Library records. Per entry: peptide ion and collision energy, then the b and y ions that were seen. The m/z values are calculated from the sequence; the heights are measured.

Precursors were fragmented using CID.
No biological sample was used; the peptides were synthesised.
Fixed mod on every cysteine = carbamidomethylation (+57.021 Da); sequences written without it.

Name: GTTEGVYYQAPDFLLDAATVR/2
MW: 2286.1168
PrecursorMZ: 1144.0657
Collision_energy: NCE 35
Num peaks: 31
375.235 2 y3
446.188 2 b5
517.309 9 y5
545.257 2 b6
632.336 6 y6
708.320 3 b7
745.420 7 y7
790.409 1 y14^2+
858.504 7 y8
871.383 5 b8
871.941 3 y15^2+
949.986 2 y17^2+
999.442 11 b9
1005.573 4 y9
1014.507 3 y18^2+
1065.031 2 y19^2+
1070.479 28 b10
1115.555 3 y20^2+
1120.600 2 y10
1217.652 100 y11
1282.559 2 b12
1288.690 56 y12
1416.748 23 y13
1429.627 3 b13
1542.711 3 b14
1579.812 23 y14
1655.795 3 b15
1742.875 17 y15
1770.822 3 b16
1841.859 2 b17
1912.896 2 b18

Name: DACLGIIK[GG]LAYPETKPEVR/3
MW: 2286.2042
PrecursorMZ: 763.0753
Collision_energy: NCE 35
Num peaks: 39
274.187 16 y2
347.102 29 b3
429.738 2 y7^2+
460.186 6 b4
478.264 38 y8^2+
493.260 2 b8^2+
500.283 16 y4
517.208 13 b5
549.802 3 b9^2+
559.796 45 y9^2+
585.321 9 b10^2+
595.314 11 y10^2+
628.378 8 y5
630.292 24 b6
651.856 15 y11^2+
666.853 3 b11^2+
715.379 5 b12^2+
729.425 12 y6
743.376 15 b7
772.925 14 y12^2+
829.467 100 y13^2+
858.468 19 y7
886.009 37 y14^2+
894.472 2 b15^2+
914.520 89 y15^2+
942.998 1 b16^2+
955.521 36 y8
971.062 32 y16^2+
985.514 7 b8
1007.519 7 b17^2+
1051.077 25 y17^2+
1057.054 2 b18^2+
1098.598 4 b9
1118.584 8 y9
1169.635 13 b10
1189.621 4 y10
1302.705 2 y11
1332.698 8 b11
1558.793 2 b13

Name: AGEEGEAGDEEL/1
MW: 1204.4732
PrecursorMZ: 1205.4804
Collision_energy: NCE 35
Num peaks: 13
387.151 2 b4
573.215 7 b6
633.273 18 y6
644.252 13 b7
701.274 4 b8
762.315 5 y7
816.301 43 b9
819.337 22 y8
945.343 31 b10
948.379 9 y9
1074.386 100 b11
1077.422 7 y10
1134.443 5 y11

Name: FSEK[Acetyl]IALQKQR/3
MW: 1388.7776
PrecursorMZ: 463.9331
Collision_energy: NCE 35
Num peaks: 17
175.119 2 y1
235.108 13 b2
303.178 2 y2
336.711 5 y5^2+
364.150 1 b3
372.230 10 y6^2+
428.772 13 y7^2+
431.272 5 y3
480.263 1 b8^2+
513.825 24 y8^2+
534.256 2 b4
559.331 6 y4
578.346 100 y9^2+
621.862 90 y10^2+
647.340 3 b5
672.415 2 y5
718.377 2 b6

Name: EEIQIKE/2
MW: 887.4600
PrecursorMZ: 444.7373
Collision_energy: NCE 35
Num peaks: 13
148.060 25 y1
259.092 9 b2
315.695 41 y5^2+
371.211 20 b6^2+
372.177 6 b3
380.216 4 y6^2+
389.239 100 y3
500.235 9 b4
517.298 59 y4
613.319 2 b5
630.382 17 y5
741.414 7 b6
759.425 30 y6

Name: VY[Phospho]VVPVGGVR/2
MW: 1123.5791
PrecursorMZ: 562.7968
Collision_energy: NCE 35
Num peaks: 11
343.105 14 b2
388.230 5 y4
442.174 31 b3
487.299 1 y5
513.263 11 y9^2+
541.242 54 b4
584.352 100 y6
683.420 11 y7
737.363 2 b6
782.488 15 y8
1025.518 1 y9

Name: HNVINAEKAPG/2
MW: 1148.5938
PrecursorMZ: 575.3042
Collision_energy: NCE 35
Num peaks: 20
173.092 22 y2
244.129 13 y3
252.109 12 b2
351.178 8 b3
372.224 5 y4
400.219 4 y8^2+
453.743 3 b8^2+
464.262 9 b4
489.262 100 b9^2+
501.267 3 y5
537.788 15 b10^2+
578.305 1 b5
649.342 8 b6
686.347 5 y7
778.384 23 b7
799.431 8 y8
898.499 9 y9
906.479 28 b8
977.516 47 b9
1012.542 7 y10

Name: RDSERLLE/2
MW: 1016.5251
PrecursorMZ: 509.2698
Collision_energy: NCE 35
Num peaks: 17
148.060 3 y1
261.145 9 y2
272.135 25 b2
322.659 55 b5^2+
359.167 4 b3
374.229 2 y3
379.201 40 b6^2+
431.219 2 y7^2+
435.743 100 b7^2+
488.210 34 b4
530.330 27 y4
644.311 3 b5
659.372 4 y5
746.404 44 y6
757.395 2 b6
861.431 17 y7
870.479 2 b7

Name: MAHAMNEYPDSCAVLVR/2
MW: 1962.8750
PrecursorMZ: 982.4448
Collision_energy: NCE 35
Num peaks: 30
340.144 6 b3
387.271 5 y3
411.181 8 b4
486.340 2 y4
542.221 10 b5
557.377 2 y5
590.295 2 y10^2+
654.816 1 y11^2+
656.264 7 b6
717.408 3 y6
785.307 25 b7
804.440 26 y7
881.406 67 y15^2+
916.925 4 y16^2+
919.467 4 y8
948.370 49 b8
1016.519 100 y9
1045.423 1 b9
1160.450 10 b10
1179.583 48 y10
1247.482 1 b11
1308.625 17 y11
1407.513 1 b12
1422.668 29 y12
1478.550 2 b13
1553.709 24 y13
1577.618 7 b14
1624.746 17 y14
1690.702 3 b15
1789.771 7 b16

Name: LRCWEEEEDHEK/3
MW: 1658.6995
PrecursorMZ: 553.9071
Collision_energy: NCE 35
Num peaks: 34
207.111 5 y3^2+
215.615 2 b3^2+
264.624 5 y4^2+
270.192 13 b2
276.155 10 y2
308.655 10 b4^2+
329.146 6 y5^2+
373.176 9 b5^2+
393.667 12 y6^2+
413.214 18 y3
430.223 75 b3
437.697 3 b6^2+
458.188 20 y7^2+
502.219 5 b7^2+
522.709 6 y8^2+
528.241 31 y4
566.740 1 b8^2+
615.749 4 y9^2+
616.302 100 b4
624.253 2 b9^2+
657.284 59 y5
692.783 37 b10^2+
695.764 5 y10^2+
745.345 96 b5
757.304 37 b11^2+
773.815 2 y11^2+
786.326 68 y6
874.388 42 b6
915.369 64 y7
1003.430 11 b7
1044.412 7 y8
1132.473 2 b8
1230.491 1 y9
1247.500 8 b9

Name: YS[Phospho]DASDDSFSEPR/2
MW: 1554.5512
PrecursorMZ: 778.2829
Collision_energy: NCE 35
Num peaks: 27
272.172 100 y2
331.069 6 b2
401.214 28 y3
419.190 35 y7^2+
446.096 11 b3
488.246 76 y4
517.133 24 b4
520.220 7 y9^2+
555.739 2 y10^2+
604.165 9 b5
613.252 10 y11^2+
635.315 42 y5
696.751 3 y12^2+
719.192 26 b6
722.347 58 y6
834.219 19 b7
837.374 67 y7
921.251 7 b8
952.401 53 y8
1039.433 74 y9
1068.319 7 b9
1110.470 19 y10
1155.351 8 b10
1225.497 20 y11
1284.394 19 b11
1381.447 4 b12
1392.495 2 y12

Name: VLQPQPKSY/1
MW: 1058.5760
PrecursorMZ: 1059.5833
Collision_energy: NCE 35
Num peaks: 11
341.218 4 b3
397.208 1 y3
438.271 2 b4
494.261 64 y4
566.330 12 b5
663.382 2 b6
719.372 100 y6
791.477 5 b7
847.431 1 y7
878.509 20 b8
960.515 2 y8